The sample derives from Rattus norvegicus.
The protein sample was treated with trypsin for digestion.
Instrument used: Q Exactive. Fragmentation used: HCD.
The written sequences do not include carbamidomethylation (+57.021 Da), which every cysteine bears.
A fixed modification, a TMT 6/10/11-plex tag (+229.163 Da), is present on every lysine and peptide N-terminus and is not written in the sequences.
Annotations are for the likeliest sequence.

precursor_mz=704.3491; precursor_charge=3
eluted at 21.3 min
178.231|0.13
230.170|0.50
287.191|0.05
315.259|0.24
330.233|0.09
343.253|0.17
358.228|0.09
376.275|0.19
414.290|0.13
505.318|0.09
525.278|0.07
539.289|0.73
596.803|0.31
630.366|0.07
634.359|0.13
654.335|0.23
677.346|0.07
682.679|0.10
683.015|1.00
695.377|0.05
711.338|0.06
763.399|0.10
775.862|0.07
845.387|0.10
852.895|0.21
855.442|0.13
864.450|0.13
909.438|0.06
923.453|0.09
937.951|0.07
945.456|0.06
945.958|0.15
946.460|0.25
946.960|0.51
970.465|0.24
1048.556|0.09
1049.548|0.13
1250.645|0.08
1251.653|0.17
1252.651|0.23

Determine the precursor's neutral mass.
2110.025 Da [(m/z − 1.00728) × 3].

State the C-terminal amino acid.
It is lysine (K).

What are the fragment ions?
230.170: tag ion
315.259: a1+
343.253: b1+
376.275: y1+
414.290: b2+
505.318: y2+
539.289: y7++
596.803: y8++
634.359: y3+
683.015: prec-CH4SO+++
711.338: y10++
763.399: y4+
775.862: y11++
855.442: b6-CH4SO+
864.450: y5+
970.465: b7-CH4SO+

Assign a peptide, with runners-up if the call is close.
{"IAM[+15.9949]ENDDGRTEEEK": 0.99}